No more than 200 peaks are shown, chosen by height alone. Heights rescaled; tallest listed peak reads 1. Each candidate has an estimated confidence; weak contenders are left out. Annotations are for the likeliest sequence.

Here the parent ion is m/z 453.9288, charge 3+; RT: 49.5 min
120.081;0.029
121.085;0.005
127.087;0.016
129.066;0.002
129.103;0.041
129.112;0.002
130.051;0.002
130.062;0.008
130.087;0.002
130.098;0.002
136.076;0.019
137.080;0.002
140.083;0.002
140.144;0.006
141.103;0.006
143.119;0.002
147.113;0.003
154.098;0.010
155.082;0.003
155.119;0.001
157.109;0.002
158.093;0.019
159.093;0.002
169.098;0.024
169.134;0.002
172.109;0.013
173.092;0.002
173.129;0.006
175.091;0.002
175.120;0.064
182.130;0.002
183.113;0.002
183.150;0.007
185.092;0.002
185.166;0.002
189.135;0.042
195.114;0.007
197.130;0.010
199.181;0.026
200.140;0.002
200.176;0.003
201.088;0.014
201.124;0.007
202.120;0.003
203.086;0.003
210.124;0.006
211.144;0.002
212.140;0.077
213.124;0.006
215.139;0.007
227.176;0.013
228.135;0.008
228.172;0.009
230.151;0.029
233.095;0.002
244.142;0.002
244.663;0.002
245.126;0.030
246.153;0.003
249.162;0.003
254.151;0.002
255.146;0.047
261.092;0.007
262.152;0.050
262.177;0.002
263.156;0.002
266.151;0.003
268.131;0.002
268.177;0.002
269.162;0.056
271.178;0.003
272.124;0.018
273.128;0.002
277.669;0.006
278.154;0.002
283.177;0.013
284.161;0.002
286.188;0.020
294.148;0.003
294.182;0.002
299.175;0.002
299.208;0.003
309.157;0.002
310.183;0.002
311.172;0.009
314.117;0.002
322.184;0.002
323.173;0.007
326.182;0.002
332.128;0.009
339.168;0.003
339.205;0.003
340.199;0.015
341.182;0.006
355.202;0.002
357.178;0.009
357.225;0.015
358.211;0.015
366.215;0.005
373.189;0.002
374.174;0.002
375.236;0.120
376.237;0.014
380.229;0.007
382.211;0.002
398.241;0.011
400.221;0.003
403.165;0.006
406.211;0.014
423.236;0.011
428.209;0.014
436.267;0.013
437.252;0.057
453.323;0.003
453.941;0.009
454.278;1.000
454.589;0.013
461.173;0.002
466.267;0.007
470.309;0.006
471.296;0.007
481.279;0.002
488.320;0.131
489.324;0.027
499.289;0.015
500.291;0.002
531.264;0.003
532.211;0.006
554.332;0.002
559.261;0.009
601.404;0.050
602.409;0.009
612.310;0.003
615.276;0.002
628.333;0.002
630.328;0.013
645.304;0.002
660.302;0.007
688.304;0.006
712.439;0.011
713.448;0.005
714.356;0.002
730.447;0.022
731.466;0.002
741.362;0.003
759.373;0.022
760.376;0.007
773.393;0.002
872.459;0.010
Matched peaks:
* 175.120 = y1 +R
* 262.152 = y2 +S
* 375.236 = y3 +L
* 488.320 = y4 +L
* 244.663 = y4 2+
* 601.404 = y5 +I
* 730.447 = y6 +E
* 228.172 = b2 +VK
* 299.208 = b3 +A
* 499.289 = b5 +EA
* 630.328 = b6 +M
* 759.373 = b7 +E
* 872.459 = b8 +I
* 157.109 = y1-H2O
* 158.093 = y1-NH3
* 244.142 = y2-H2O
* 245.126 = y2-NH3
* 357.225 = y3-H2O
* 358.211 = y3-NH3
* 470.309 = y4-H2O
* 471.296 = y4-NH3
* 712.439 = y6-H2O
* 211.144 = b2-NH3
* 141.103 = b3-H2O 2+
* 481.279 = b5-H2O
* 741.362 = b7-H2O
* 200.176 = a2
* 173.092 = int(AE-CO)
* 173.129 = int(LS-CO)
* 175.091 = int(AM-CO)
* 183.113 = int(LS-H2O)
* 199.181 = int(IL-CO)
* 200.140 = int(KA)
* 201.088 = int(AE)
* 201.124 = int(LS)
* 203.086 = int(AM)
* 227.176 = int(IL)
* 233.095 = int(ME-CO)
* 261.092 = int(ME)
* 272.124 = int(AEA)
* 314.117 = int(EAM-H2O)
* 332.128 = int(EAM)
* 374.174 = int(MEI)
* 400.221 = int(KAEA)
* 403.165 = int(AEAM)
* 461.173 = int(EAME)
* 263.156 = y2 13C
* 273.128 = int(AEA) 13C
* 376.237 = y3 13C
* 489.324 = y4 13C
* 500.291 = b5 13C
* 602.409 = y5 13C
* 713.448 = y6-H2O 13C
* 760.376 = b7 13C
Sequences that fit:
1) VKAEAMEILLSR, probability 98%
Explained intensity: 31%
Backbone bonds with an ion: 9 of 11
Source protein: Spermatogenesis-associated serine-rich protein 2 (SPATS2, Q86XZ4)
Organism: Homo sapiens
Precursor neutral mass: 1358.765 Da

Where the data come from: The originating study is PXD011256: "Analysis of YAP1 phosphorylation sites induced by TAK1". Sample from Homo sapiens. Anti-Flag immunoprecipitation of YAP from transfected HEK293T cells, trypsin digestion 16 h, C18 ZipTip desalting; nano-LC (Easy nLC, 12 cm C18 1.9 µm column) on LTQ Orbitrap Elite; label-free phosphosite quantitation by extracted ion chromatograms. Recorded for this sample: strain: HEK293T; material: cells; genotype: Flag-YAP with HA-TAK1 overexpression; extract: anti-Flag immunoprecipitate (YAP). Digested with trypsin. The peptide ions were fragmented by HCD; the mass spectrometer was LTQ Orbitrap Elite.